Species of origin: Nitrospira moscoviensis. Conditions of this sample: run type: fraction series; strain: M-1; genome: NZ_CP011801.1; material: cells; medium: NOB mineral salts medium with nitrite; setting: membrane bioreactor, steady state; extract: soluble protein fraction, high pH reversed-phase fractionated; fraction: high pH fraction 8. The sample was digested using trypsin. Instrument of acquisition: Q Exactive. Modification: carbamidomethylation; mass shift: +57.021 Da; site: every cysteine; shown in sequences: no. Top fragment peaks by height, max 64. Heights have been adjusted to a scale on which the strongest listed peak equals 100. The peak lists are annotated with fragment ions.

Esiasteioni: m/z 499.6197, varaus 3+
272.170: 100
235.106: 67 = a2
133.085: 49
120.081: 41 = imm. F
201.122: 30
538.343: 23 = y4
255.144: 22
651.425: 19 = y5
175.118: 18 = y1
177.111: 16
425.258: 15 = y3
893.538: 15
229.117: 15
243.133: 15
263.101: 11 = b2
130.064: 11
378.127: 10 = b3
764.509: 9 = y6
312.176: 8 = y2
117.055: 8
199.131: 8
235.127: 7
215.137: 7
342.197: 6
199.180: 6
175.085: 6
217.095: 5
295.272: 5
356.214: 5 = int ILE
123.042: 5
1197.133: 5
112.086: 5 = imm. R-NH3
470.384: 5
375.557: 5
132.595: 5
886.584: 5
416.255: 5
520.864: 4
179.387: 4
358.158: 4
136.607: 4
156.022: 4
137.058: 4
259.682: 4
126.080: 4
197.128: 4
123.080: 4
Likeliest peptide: DFDILELLIIHR (prob. 0.99)
Calculated monoisotopic mass: 1495.8399 Da
Error: -1.7 ppm
Backbone bonds with an ion: 8 of 11
Order not shown by the fragments: D1-F2, I4-E6